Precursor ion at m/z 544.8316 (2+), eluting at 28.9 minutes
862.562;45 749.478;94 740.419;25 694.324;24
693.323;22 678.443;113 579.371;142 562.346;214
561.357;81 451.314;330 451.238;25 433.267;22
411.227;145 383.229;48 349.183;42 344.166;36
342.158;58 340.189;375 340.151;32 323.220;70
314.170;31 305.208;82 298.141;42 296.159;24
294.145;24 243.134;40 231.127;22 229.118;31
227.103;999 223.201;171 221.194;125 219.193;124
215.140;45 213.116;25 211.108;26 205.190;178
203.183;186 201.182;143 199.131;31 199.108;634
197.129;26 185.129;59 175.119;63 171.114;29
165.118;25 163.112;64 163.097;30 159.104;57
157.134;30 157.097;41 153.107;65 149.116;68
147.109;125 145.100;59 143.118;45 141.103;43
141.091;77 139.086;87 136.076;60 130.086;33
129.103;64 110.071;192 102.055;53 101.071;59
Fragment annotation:
451.314  y1 +K(itraq8)
579.371  y2 +Q
678.443  y3 +V
749.478  y4 +A
862.562  y5 +L
227.103  b2 +PE
340.189  b3 +L
411.227  b4 +A
562.346  y2-NH3
199.108  a2
383.229  a4
143.118  int(AV-CO)
157.134  int(LA-CO)
171.114  int(AV)
185.129  int(LA)
215.140  int(EL-CO)
243.134  int(EL)
296.159  int(ELA-H2O)
314.170  int(ELA)
101.071  immonium Q
102.055  immonium E
Likeliest peptide: PELAVQK(itraq8)
ID confidence: 95%
PTMs: an iTRAQ 8-plex tag on K7
Calculated mass: 1087.6544 Da
Error: -5.3 ppm
Backbone bonds with an ion: 5 of 6
Measured neutral mass: 1087.649 Da

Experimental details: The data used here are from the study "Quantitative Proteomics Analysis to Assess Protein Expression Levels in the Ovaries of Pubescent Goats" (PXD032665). Sample origin: Capra hircus. Experimental condition: strain: Anhui white goat; material: ovary; itraq mix: prepubertal and pubertal ovaries. The digesting enzyme was trypsin. Spectra were acquired on Q Exactive HF.